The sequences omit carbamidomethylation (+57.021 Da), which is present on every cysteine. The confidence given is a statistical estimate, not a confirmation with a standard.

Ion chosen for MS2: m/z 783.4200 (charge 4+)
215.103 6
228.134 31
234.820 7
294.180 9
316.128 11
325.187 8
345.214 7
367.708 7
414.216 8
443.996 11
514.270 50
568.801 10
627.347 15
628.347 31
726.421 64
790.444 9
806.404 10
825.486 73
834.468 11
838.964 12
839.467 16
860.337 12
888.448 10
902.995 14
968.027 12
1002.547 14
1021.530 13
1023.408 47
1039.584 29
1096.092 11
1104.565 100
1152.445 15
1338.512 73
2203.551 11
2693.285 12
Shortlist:
1) TGPVAKPLADADAVKELQESADVVVIGYFK	0.90
Mods: none | Monoisotopic mass: 3129.6598 Da | Mass error: -2.8 ppm | Matched intensity: 43% | Organism: Caenorhabditis elegans | Order taken from the database: T1-D12, A13-L17, E19-A21, D22-V23, G27-Y28, F29-K30
Explained peaks:
y2+	294.18
y4+	514.27
y5+	627.35
y6+	726.42
y7+	825.49
y9+	1039.58
b12++	568.80
b17++	838.96
b18++	903.00
a3+	228.13
internal GPVA	325.19
b17++ isotope	839.47

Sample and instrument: Material from Caenorhabditis elegans was analysed. The sample: material: whole worms; extract: tryptic digest of worm lysate. Digested with trypsin. Acquisition was done on Q Exactive.